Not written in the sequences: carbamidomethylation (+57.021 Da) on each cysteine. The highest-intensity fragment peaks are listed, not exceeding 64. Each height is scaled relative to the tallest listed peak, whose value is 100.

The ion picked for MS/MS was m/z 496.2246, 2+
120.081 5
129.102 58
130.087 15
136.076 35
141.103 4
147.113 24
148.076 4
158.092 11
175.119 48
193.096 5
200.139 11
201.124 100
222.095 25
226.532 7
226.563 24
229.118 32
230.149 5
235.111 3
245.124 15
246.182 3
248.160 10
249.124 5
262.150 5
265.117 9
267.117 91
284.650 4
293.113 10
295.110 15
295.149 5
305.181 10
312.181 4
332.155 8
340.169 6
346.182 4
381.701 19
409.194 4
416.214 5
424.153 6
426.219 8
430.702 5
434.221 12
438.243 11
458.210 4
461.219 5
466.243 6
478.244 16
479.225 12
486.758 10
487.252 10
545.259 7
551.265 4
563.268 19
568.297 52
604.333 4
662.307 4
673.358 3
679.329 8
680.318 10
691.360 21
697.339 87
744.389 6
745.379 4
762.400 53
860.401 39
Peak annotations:
| m/z | ion |
|---|---|
| 175.12 | y1 +R |
| 312.18 | y2 +H |
| 426.22 | y3 +N |
| 568.30 | y5 +AA |
| 284.65 | y5^2+ |
| 697.34 | y6 +E |
| 860.40 | y7 +Y |
| 430.70 | y7^2+ |
| 295.11 | b2 +MY |
| 424.15 | b3 +E |
| 158.09 | y1-NH3 |
| 295.15 | y2-NH3 |
| 409.19 | y3-NH3 |
| 551.27 | y5-NH3 |
| 679.33 | y6-H2O |
| 680.32 | y6-NH3 |
| 340.17 | y6-H2O^2+ |
| 267.12 | a2 |
| 265.12 | internal YE-CO |
| 293.11 | internal YE |
| 136.08 | immonium Y |
Candidate peptides:
1. MYEAANHR (secure)
Mods: none
Molecular formula: C41H62N14O13S
Calculated monoisotopic mass: 990.4341 Da
Mass error: +0.5 ppm
Share of listed intensity explained: 43%
Cleavages seen: 6 of 7
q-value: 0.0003
Source protein: Uncharacterized protein (Ferpe_1335, H9UD19)
Species: Fervidobacterium pennivorans
Neutral mass: 990.435 Da
Stretches of unproven order: none

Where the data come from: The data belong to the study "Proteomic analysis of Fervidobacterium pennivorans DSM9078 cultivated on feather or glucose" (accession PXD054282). The sample is from Fervidobacterium pennivorans DSM 9078. The sample: strain: DSM 9078; genome: CP003260. Proteins were subjected to digestion with trypsin. Spectra were acquired on Orbitrap Exploris 480.